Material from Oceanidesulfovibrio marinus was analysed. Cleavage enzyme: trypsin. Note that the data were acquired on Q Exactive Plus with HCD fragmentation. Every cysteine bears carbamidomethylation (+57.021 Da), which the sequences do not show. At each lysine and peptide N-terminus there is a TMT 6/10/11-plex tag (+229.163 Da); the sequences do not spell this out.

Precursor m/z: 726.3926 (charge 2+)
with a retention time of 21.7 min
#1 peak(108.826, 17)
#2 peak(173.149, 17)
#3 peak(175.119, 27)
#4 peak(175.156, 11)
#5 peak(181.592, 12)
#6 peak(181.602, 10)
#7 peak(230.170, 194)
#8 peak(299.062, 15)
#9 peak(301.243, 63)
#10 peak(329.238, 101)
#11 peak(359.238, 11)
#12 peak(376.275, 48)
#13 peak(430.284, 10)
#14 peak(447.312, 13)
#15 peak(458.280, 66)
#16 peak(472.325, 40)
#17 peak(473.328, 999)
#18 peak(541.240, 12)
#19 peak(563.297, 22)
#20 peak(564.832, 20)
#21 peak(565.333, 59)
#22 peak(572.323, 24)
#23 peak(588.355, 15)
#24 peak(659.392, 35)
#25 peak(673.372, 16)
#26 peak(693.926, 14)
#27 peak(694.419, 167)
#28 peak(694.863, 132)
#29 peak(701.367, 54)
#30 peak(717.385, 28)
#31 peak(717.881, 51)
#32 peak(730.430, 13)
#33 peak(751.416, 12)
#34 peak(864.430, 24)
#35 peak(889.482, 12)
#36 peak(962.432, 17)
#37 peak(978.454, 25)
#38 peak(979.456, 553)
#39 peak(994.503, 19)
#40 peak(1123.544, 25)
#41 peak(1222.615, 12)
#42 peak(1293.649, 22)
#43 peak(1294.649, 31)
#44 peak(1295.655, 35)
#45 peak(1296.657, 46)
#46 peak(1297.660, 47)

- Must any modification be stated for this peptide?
  Modifications to report: none.

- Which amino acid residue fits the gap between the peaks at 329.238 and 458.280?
  The difference is 129.042, which corresponds to glutamate (E), residue mass 129.043.

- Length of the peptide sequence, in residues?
  The peptide is 8 residues long.

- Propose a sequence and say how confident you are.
  VENEYDPK (99%)

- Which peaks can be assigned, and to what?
  230.170  cleaved tag
301.243  a1
329.238  b1
376.275  y1
430.284  a2
458.280  b2
473.328  y2
572.323  b3
588.355  y3
673.372  a4
701.367  b4
717.385  prec-H2O++
717.881  prec-NH3++
751.416  y4
864.430  b5
962.432  b6-NH3
979.456  b6
994.503  y6
1123.544  y7

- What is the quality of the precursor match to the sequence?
  The calculated value is m/z 726.3928, and the resulting error is -0.2 ppm.